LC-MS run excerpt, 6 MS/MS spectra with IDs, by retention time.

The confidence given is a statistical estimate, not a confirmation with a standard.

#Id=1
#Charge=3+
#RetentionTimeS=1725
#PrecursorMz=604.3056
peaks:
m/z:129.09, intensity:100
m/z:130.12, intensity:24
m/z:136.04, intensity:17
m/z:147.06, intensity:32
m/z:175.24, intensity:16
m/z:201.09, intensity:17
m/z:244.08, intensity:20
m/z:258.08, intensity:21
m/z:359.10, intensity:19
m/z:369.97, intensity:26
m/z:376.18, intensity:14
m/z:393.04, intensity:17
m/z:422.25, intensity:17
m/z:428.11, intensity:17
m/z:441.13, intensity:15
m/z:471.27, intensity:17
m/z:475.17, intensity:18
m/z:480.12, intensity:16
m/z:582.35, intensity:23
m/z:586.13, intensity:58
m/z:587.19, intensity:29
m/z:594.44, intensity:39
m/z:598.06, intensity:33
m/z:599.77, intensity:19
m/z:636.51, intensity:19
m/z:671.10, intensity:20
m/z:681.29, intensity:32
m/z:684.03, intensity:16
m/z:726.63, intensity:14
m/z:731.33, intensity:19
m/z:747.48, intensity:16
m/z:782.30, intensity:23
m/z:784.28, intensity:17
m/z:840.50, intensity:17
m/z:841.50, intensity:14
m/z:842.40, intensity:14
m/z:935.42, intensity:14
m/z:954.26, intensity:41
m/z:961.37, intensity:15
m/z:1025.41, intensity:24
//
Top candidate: KDLAKDIAGDTSGDFQK isolated at M+2, probability 99%
Formula: C77H125N21O29
Marked peaks: 147.06 = y1; 422.25 = y3; 594.44 = y5; 681.29 = y6; 782.30 = y7; 954.26 = y9; 1025.41 = y10; 244.08 = b2; 784.28 = b7; 129.09 = y1-H2O; 258.08 = y2-NH3; 428.11 = b4 or b8^2+; 599.77 = b12-NH3^2+ or b12-H2O^2+

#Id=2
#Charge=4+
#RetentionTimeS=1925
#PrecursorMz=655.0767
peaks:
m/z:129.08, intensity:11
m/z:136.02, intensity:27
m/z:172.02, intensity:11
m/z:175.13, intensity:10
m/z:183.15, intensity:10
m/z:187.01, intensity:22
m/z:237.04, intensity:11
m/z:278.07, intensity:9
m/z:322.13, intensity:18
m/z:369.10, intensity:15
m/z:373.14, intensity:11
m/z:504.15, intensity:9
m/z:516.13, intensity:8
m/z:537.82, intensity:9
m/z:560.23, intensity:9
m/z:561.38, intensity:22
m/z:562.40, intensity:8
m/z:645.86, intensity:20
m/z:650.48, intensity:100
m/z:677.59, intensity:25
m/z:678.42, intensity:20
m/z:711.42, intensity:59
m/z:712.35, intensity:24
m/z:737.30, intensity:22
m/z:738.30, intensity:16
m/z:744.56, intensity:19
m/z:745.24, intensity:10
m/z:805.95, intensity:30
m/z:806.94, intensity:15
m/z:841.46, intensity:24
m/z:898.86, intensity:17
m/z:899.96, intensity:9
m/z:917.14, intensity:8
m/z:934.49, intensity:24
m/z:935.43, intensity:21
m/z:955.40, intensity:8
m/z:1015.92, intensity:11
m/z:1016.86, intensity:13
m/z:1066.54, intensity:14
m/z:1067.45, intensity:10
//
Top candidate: QAGEVTYADAHKERPNEGVIEFR isolated at M+1, probability 90%
Formula: C113H174N34O38; Organism: Xenopus laevis
Marked peaks: 175.13 = y1; 322.13 = y2; 737.30 = y12^2+; 805.95 = y13^2+; 537.82 = y13^3+; 841.46 = y14^2+; 561.38 = y14^3+; 898.86 = y15^2+; 934.49 = y16^2+; 1015.92 = y17^2+; 1066.54 = y18^2+; 711.42 = y18^3+; 744.56 = y19^3+; 183.15 = b2-NH3; 369.10 = b4-NH3; 172.02 = a2; 650.48 = precursor-H2O^4+; 136.02 = immonium Y

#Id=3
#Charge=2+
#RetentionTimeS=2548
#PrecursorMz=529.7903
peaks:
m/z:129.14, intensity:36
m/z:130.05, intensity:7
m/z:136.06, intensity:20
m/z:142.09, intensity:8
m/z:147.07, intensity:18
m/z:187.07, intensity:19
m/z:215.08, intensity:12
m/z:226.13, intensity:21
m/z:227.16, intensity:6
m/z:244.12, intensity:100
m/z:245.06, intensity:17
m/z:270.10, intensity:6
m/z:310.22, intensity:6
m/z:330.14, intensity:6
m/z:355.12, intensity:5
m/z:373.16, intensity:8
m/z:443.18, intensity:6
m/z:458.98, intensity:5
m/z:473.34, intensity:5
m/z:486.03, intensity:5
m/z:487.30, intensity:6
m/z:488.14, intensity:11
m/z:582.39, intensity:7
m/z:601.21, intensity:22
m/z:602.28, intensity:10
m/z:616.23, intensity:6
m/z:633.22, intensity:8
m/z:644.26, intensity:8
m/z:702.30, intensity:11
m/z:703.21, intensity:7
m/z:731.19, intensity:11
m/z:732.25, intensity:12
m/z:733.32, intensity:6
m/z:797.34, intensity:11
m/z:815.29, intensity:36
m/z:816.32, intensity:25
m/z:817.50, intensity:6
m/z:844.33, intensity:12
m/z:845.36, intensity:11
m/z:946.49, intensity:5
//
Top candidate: LTLDEKDPK, probability 99%
Formula: C46H79N11O17; Precursor error: +0.5 ppm; Cleavage: one end was not made by the enzyme
Marked peaks: 147.07 = y1; 244.12 = y2; 487.30 = y4; 616.23 = y5; 731.19 = y6; 844.33 = y7; 473.34 = y8^2+; 215.08 = b2; 443.18 = b4; 815.29 = b7; 129.14 = y1-H2O; 226.13 = y2-H2O; 310.22 = b3-H2O; 797.34 = b7-H2O; 187.07 = a2

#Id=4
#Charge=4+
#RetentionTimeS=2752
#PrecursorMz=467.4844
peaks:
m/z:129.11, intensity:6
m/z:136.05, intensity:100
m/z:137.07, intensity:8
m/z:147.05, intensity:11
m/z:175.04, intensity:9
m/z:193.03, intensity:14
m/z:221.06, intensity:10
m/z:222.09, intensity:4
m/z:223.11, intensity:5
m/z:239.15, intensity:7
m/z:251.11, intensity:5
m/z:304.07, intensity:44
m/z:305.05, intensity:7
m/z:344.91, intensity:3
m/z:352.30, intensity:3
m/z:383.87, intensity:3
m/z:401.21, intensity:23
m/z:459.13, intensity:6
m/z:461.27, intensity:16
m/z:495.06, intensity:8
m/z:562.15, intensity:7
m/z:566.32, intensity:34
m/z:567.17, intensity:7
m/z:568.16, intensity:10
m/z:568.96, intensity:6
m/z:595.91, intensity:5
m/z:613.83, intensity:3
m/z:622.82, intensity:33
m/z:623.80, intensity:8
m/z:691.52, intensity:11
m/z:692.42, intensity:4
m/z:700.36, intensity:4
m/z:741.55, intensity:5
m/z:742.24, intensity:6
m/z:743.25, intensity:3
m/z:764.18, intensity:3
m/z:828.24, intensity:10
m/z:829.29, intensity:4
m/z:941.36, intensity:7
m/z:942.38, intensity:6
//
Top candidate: YGYTHLSAGDLLRDER isolated at M+1, probability 99%
Formula: C81H124N24O27
Marked peaks: 175.04 = y1; 304.07 = y2; 566.32 = y10^2+; 622.82 = y11^2+; 691.52 = y12^2+; 461.27 = y12^3+; 495.06 = y13^3+; 221.06 = b2; 613.83 = y11-H2O^2+; 193.03 = a2; 401.21 = y3-H2O or y6^2+; 136.05 = immonium Y

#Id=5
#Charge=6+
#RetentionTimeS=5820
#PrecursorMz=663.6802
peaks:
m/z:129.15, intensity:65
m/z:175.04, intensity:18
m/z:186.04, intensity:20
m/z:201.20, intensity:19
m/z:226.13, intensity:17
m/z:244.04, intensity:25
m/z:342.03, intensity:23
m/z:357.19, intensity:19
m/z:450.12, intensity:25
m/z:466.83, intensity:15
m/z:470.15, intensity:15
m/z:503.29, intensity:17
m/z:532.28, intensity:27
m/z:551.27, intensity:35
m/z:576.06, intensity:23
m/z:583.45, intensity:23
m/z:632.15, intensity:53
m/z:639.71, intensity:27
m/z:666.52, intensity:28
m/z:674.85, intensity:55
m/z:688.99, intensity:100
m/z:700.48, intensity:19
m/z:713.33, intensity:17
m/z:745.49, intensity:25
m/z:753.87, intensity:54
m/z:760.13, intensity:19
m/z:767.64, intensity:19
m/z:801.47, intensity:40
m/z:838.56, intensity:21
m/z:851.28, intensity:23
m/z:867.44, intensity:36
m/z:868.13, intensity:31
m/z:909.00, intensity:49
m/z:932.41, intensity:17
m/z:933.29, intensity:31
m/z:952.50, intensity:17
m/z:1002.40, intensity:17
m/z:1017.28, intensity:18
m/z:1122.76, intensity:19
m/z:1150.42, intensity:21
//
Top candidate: KEVIQDVTLHDLDVANARPQGGQDILSMMGQLMKPK isolated at M+1, probability 85%
Formula: C170H287N49O54S3
Marked peaks: 244.04 = y2; 503.29 = y4; 801.47 = y7; 932.41 = y8; 466.83 = y8^2+; 532.28 = y9^2+; 632.15 = y11^2+; 688.99 = y12^2+; 470.15 = b4; 713.33 = b6; 639.71 = b11^2+; 753.87 = b13^2+; 226.13 = y2-H2O; 357.19 = b3 or b6^2+; 767.64 = y21^3+ or b21^3+; 867.44 = y16^2+ or b24^3+

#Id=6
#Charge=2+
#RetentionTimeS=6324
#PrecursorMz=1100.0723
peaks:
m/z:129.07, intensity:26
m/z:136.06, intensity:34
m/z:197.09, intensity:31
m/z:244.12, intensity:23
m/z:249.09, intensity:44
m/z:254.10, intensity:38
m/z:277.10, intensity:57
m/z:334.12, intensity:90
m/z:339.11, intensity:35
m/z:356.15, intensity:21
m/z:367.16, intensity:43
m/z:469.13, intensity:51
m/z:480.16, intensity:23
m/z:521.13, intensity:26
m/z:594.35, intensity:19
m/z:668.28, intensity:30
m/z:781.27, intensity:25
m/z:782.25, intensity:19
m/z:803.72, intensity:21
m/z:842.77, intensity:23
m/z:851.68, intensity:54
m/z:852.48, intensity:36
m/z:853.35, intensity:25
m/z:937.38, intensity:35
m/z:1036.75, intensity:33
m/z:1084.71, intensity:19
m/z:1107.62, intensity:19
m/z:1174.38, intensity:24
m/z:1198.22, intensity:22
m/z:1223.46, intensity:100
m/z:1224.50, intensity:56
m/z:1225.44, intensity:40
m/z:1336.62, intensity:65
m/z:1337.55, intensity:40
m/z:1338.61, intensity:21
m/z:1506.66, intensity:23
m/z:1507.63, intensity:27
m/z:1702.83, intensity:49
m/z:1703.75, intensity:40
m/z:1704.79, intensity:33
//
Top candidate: IYGYPVGIIGNN[Deamidated]GVLFSESAK, probability 90%; else IYGYPVGIIGN[Deamidated]NGVLFSESAK, probability 10%
The doubt is over which residue is modified.
Formula: C102H155N23O31; Precursor error: +1.9 ppm
Marked peaks (best match): 521.13 = y5; 668.28 = y6; 781.27 = y7; 937.38 = y9; 1223.46 = y12; 1336.62 = y13; 1506.66 = y15; 803.72 = y16^2+; 1702.83 = y17; 277.10 = b2; 334.12 = b3; 594.35 = b5; 129.07 = y1-H2O; 480.16 = b4-NH3; 249.09 = a2; 136.06 = immonium Y; 1224.50 = y12 isotope; 1337.55 = y13 isotope; 1507.63 = y15 isotope; 1703.75 = y17 isotope

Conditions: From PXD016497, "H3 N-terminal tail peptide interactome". The analysed material came from Xenopus laevis. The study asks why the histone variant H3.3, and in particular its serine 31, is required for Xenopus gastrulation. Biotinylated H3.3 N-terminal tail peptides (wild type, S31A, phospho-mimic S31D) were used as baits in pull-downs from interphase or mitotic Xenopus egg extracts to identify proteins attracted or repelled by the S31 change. The peptides result from digestion with trypsin. Mass spectrometer: Orbitrap Fusion. Fragmentation method: HCD. Fragment masses are of low resolution, good to about 0.5 m/z.